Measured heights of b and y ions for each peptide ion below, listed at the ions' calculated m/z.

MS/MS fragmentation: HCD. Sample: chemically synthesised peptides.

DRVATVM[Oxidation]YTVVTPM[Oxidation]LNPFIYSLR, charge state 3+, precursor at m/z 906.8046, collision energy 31
175.119 9 y1
288.203 9 y2
375.235 7 y3
395.200 13 b7 2+
448.255 6 y7 2+
476.731 6 b8 2+
527.255 20 b9 2+
538.298 24 y4
543.289 6 b5
576.790 8 b10 2+
642.357 30 b6
651.382 11 y5
676.848 18 b12 2+
683.863 57 y11 2+
734.387 11 y12 2+
789.392 33 b7
798.451 10 y6
895.504 100 y7
952.456 14 b8
1009.547 46 y8
1053.503 21 b9
1088.563 11 y18 2+
1122.631 34 y9
1152.572 37 b10
1251.640 23 b11
1269.666 7 y10
1352.688 34 b12
1366.719 75 y11
1467.766 20 y12
1566.835 9 y13

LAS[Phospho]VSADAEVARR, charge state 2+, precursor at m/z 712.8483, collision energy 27
175.119 25 y1
185.128 6 b2
351.206 19 y6 2+
408.720 8 y7 2+
444.238 10 y8 2+
487.754 76 y9 2+
501.326 19 y4
537.289 100 y10 2+
620.788 39 y11 2+
701.405 81 y6
724.291 14 b7
816.432 11 y7
974.501 10 y9
1094.477 7 b11

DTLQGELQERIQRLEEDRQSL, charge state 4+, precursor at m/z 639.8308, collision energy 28
132.102 2 y1
217.082 15 b2
330.166 3 b3
347.193 2 y3
458.225 2 b4
600.650 2 y14 3+
638.345 8 y15 3+
681.359 5 y16 3+
700.366 100 y17 3+
737.377 19 b18 3+
743.052 96 y18 3+
771.921 1 y12 2+
780.747 45 y19 3+

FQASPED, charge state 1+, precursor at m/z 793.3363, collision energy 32
263.087 6 y2
276.134 50 b2
347.171 24 b3
360.140 100 y3
434.203 6 b4
447.172 16 y4